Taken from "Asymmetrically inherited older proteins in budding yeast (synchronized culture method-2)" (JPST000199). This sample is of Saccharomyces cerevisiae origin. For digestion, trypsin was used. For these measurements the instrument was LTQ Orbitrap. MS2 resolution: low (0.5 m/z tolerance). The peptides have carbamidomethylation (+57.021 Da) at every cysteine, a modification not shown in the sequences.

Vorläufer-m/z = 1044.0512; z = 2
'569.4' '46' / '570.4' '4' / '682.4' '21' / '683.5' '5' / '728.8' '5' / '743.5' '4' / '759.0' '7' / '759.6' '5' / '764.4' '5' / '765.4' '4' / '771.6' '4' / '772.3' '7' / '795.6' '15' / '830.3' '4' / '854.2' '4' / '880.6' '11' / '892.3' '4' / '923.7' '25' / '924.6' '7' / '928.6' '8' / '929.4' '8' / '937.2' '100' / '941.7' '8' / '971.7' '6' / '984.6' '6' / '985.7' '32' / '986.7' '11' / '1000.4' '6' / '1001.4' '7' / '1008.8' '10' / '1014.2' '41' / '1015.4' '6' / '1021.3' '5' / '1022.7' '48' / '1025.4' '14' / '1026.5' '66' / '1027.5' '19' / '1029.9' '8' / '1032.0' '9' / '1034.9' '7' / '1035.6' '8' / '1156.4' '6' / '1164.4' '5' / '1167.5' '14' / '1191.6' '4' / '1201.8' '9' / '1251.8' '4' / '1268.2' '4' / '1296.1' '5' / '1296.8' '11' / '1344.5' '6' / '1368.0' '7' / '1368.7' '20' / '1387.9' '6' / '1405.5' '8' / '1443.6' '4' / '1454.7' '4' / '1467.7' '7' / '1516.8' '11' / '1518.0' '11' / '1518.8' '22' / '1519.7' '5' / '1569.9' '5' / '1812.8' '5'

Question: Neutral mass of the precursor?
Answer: In daltons, 2086.088, from (m/z − 1.00728) × 2.

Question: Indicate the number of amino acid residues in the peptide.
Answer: Peptide length = 18 residues.

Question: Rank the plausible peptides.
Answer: VDLNEGYEEDKLLPLALR - 0.99

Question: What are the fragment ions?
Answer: 569.4: y5, 570.4: y5 13C, 682.4: y6, 683.5: y6 13C, 759.0: y13^2, 795.6: y7, 880.6: y15^2, 892.3: a8, 923.7: y8, 924.6: y8 13C, 937.2: y16^2, 985.7: y17-18^2, 1164.4: b10, 1167.5: y10, 1296.8: y11, 1405.5: b12, 1516.8: y13, 1518.8: b13, 1519.7: b13 13C

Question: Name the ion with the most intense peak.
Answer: The annotation at m/z 937.2 is y16^2, which stands for the last 16 residues (LNEGYEEDKLLPLALR), charge 2+.

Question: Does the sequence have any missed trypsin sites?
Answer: 1 missed: after K11.

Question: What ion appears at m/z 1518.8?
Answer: You are looking at b13 at m/z 1518.8, which corresponds to the first 13 residues (VDLNEGYEEDKLL), charge 1+.

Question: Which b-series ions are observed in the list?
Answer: b10, b12 and b13.